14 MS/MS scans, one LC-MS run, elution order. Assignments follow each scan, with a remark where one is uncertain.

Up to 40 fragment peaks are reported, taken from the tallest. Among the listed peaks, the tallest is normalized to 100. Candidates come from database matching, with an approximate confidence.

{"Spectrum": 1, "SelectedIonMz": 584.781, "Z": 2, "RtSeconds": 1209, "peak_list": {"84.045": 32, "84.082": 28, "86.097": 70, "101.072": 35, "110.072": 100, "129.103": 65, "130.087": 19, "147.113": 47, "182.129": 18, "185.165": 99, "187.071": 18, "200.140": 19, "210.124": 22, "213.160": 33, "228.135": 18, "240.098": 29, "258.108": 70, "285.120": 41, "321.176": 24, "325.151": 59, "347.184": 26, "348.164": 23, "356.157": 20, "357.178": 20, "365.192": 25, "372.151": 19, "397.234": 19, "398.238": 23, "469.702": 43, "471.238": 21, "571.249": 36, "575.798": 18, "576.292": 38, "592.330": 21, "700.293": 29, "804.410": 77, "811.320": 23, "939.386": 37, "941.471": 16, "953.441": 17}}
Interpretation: LVQQESQAHE - moderate, 80%
Ion assignments: y2 285.120 | y3 356.157 | y5 571.249 | y6 700.293 | b2 213.160 | y7-NH3 811.320 | y8-NH3 939.386 | y8-H2O 2+ 469.702 | a2 185.165 | imm. E-H2O 84.045 | imm. L/I 86.097 | imm. Q 101.072 | imm. H 110.072
Probably mixed in: QVHPDTGISSK (2+, m/z 584.80): y1 147.113 | b2 228.135 | y3 321.176 | b3 365.192 | y6 592.330 | y8 804.410 | y9 941.471

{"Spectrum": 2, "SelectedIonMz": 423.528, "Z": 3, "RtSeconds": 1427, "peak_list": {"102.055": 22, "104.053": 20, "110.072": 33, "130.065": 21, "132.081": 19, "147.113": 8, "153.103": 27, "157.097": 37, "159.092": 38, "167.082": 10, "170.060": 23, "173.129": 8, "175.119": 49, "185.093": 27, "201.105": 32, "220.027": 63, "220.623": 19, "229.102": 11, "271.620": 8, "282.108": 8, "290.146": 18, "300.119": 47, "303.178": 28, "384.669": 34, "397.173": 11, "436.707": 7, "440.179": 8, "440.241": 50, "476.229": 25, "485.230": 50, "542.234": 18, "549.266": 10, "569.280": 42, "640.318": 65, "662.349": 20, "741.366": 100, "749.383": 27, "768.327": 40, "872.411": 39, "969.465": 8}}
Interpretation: PSDPMTAEHQR - strong, 90%
Ion assignments: y1 175.119 | y2 303.178 | y3 440.241 | y3 2+ 220.623 | y4 569.280 | y5 640.318 | y6 741.366 | y7 872.411 | y7 2+ 436.707 | y8 969.465 | y8 2+ 485.230 | b2 185.093 | b3 300.119 | b4 397.173 | y8-H2O 2+ 476.229 | b2-H2O 167.082 | b3-H2O 282.108 | a2 157.097 | int(PM-CO) 201.105 | int(PM) 229.102 | imm. E 102.055 | imm. M 104.053 | imm. H 110.072

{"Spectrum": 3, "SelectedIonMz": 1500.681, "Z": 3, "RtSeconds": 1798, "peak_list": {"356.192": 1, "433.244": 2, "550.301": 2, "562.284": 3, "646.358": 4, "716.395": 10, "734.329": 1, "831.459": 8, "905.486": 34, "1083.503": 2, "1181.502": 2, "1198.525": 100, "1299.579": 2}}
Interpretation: unknown

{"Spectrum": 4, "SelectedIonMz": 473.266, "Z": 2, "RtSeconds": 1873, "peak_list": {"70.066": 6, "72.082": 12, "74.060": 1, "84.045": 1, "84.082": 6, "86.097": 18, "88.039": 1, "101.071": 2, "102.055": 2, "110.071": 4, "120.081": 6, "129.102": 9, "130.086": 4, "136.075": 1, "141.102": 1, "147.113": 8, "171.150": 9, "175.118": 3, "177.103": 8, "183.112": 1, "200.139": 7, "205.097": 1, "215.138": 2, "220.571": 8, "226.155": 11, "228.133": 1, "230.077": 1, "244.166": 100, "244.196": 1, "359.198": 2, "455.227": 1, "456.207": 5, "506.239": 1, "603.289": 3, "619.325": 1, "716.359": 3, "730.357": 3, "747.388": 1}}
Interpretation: VVQLTEEK - strong, 85%
Ion assignments: y1 147.113 | y4 506.239 | y5 619.325 | y6 747.388 | y1-H2O 129.102 | y1-NH3 130.086 | y6-NH3 730.357 | a2 171.150 | imm. V 72.082 | imm. T 74.060 | imm. E-H2O 84.045 | imm. K-NH3 84.082 | imm. L/I 86.097 | imm. Q 101.071 | imm. E 102.055

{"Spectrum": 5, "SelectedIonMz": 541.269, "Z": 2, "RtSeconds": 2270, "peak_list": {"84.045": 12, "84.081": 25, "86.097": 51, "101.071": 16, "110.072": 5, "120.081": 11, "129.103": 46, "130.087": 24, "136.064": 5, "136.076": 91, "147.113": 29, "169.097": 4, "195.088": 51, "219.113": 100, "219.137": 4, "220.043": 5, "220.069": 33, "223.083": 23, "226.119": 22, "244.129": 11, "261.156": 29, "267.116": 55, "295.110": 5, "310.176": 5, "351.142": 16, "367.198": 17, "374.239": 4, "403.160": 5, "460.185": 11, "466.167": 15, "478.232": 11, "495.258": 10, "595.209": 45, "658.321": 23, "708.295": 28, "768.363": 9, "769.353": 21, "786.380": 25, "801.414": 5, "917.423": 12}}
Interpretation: AFTEMQINK - moderate, 65%
Ion assignments: y1 147.113 | y2 261.156 | y3 374.239 | b2 219.113 | y1-H2O 129.103 | y1-NH3 130.087 | y2-NH3 244.129 | b8-H2O 917.423 | imm. E-H2O 84.045 | imm. K-NH3 84.081 | imm. L/I 86.097 | imm. Q 101.071 | imm. F 120.081
Probably mixed in: YMQYQGYK (2+, m/z 540.74): b2 295.110 | y2 310.176 | y3 367.198 | y4 495.258 | y5 658.321 | y6 786.380

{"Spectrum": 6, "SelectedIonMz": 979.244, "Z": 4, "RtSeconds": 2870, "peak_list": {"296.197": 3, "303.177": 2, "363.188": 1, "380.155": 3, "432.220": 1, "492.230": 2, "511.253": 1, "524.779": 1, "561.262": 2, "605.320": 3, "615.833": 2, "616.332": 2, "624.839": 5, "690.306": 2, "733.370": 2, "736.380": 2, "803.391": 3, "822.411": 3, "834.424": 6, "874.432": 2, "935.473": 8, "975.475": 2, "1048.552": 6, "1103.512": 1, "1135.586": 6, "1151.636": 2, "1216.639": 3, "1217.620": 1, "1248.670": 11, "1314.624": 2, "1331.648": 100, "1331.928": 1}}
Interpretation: not identified

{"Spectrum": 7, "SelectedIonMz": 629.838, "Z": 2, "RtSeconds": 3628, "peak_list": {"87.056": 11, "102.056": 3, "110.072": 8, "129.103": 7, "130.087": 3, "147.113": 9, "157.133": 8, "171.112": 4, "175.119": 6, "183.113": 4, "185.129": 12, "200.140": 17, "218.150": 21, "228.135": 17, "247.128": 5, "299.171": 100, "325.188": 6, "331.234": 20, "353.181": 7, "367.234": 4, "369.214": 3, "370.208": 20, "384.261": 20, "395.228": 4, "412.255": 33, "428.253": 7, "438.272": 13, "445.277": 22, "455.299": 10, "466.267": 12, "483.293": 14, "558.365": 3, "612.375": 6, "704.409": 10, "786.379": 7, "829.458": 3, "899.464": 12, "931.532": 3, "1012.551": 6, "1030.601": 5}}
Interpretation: IGSVHYELLID - moderate, 75%
Ion assignments: y2 247.128 | b2 171.112 | b7 786.379 | b8 899.464 | b9 1012.551 | imm. E 102.056 | imm. H 110.072

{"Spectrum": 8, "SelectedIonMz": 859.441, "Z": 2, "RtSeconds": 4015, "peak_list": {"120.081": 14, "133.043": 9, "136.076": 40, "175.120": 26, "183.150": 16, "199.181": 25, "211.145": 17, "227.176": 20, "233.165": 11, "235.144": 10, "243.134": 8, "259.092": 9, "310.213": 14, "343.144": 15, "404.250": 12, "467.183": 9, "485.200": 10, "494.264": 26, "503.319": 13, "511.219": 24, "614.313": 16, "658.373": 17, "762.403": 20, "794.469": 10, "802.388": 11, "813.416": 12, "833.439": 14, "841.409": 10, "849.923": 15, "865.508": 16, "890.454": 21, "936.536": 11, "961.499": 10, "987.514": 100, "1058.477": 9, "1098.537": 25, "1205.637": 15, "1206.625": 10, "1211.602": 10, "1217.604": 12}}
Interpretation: no reliable match
A peptide near this m/z would explain some peaks: LLEEPLVAAYC[Carbamidomethyl]VTEPGAGSDVSGIK (3+, m/z 859.10): b2 227.176 | y4 404.250 | y5 503.319 | y8 762.403 | b7 794.469 | y9 833.439 | b8 865.508 | y10 890.454 | b9 936.536 | y11 987.514 | y13 1217.604

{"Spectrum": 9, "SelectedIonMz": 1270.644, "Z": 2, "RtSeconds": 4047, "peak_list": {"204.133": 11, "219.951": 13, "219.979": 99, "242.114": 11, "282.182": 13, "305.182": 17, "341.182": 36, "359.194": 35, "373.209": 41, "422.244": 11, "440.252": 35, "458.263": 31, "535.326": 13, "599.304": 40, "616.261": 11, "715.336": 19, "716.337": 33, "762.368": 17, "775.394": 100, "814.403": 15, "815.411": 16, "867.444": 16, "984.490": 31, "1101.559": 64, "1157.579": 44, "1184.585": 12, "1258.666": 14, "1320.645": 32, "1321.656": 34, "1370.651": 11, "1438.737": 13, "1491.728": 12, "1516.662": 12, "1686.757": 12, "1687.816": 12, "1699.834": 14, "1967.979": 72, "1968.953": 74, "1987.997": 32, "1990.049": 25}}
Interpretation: no peptide assigned

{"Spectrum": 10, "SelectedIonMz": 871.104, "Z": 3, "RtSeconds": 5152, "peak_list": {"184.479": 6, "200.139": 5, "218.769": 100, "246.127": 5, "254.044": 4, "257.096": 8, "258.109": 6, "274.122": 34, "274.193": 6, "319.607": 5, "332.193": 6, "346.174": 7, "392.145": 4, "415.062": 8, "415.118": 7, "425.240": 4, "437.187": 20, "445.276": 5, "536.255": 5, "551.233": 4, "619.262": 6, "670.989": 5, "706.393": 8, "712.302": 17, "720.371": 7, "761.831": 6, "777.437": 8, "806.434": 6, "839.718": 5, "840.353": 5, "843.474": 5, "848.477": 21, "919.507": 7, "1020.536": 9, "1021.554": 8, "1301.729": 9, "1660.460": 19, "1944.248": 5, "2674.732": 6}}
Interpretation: unknown

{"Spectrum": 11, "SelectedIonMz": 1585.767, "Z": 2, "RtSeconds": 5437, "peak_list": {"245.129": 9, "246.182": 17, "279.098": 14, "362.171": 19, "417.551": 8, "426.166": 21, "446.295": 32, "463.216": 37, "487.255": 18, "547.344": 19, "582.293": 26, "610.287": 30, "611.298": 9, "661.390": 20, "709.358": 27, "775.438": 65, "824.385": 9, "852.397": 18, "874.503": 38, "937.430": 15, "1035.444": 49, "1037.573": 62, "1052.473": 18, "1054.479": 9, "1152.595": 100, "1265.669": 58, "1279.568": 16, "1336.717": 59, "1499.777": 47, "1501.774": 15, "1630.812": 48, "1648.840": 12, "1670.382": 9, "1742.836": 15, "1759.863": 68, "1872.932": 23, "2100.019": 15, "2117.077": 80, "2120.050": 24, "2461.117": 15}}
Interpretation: no reliable match

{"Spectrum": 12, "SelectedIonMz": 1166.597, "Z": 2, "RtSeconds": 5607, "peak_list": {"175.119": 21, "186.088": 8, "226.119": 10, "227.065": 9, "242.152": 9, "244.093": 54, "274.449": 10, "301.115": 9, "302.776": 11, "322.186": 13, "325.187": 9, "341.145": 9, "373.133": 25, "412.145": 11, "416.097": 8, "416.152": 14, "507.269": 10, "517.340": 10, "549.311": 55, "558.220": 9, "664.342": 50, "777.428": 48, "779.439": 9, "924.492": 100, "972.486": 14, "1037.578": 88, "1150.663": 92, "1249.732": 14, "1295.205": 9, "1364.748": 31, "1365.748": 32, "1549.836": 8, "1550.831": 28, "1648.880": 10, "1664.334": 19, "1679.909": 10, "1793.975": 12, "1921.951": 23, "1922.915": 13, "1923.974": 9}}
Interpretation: no peptide assigned

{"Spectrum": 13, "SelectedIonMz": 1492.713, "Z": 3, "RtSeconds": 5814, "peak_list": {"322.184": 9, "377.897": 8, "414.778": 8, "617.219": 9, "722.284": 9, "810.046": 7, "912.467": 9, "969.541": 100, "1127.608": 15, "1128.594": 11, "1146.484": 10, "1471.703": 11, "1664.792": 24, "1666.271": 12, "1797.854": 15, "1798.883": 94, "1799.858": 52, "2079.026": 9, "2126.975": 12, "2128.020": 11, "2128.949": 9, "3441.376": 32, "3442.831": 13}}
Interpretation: unassigned

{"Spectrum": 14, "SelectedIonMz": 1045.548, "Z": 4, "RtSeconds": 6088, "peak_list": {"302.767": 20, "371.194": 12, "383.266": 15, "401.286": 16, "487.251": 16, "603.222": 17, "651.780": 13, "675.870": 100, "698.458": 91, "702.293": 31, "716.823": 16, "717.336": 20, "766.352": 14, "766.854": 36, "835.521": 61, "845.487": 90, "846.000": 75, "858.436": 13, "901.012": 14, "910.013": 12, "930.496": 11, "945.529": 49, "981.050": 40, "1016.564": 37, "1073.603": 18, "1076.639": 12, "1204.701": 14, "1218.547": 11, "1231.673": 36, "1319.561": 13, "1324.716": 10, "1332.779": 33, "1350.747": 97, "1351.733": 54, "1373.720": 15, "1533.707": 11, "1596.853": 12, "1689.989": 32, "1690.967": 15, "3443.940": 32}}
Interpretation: none found

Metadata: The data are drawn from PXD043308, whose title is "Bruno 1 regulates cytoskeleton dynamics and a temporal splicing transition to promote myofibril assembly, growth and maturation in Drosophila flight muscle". The sample originates from Drosophila melanogaster. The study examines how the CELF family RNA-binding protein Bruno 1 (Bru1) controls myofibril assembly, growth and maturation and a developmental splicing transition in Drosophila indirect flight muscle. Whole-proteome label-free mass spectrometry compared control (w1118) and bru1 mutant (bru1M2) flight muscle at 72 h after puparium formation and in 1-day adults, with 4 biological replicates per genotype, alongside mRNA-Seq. Experimental condition: material: flight muscle. The peptides come from proteins digested with trypsin. Acquisition details: instrument Q Exactive HF, fragmentation HCD.